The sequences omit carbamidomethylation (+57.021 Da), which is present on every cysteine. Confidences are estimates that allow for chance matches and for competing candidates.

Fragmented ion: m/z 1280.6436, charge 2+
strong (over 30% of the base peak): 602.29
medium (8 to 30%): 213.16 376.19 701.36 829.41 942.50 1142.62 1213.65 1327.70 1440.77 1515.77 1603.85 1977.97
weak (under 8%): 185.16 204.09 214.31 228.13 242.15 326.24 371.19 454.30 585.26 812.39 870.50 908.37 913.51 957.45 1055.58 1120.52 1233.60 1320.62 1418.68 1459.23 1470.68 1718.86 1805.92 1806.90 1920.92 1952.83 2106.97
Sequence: VILQEGDSDYINASIIQVPESNR
Confidence: 0.99
Other possibilities: none
PTMs: none
Calculated monoisotopic mass: 2559.2817 Da
Precursor mass error: -3.5 ppm
Intensity explained: 90%
Bonds covered: 18 of 22
Species: Dreissena polymorpha
Residues the ladder does not order: V1-I2, P19-E20, S21-R23
Ion assignments: 185.16 = a2; 213.16 = b2; 228.13 = int IN; 242.15 = int LQ; 326.24 = b3; 371.19 = int LQE; 376.19 = y3; 454.30 = b4; 585.26 = y5-NH3; 602.29 = y5; 701.36 = y6; 812.39 = y7-NH3; 829.41 = y7; 942.50 = y8; 957.45 = b9; 1055.58 = y9; 1120.52 = b10; 1142.62 = y10; 1213.65 = y11; 1233.60 = b11; 1327.70 = y12; 1418.68 = b13; 1440.77 = y13; 1603.85 = y14; 1718.86 = y15; 1805.92 = y16; 1920.92 = y17; 1977.97 = y18; 2106.97 = y19

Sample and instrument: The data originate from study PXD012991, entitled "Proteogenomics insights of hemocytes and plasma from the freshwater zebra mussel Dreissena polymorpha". Species sampled: Dreissena polymorpha. Cleavage enzyme: trypsin. The instrument used was Q Exactive.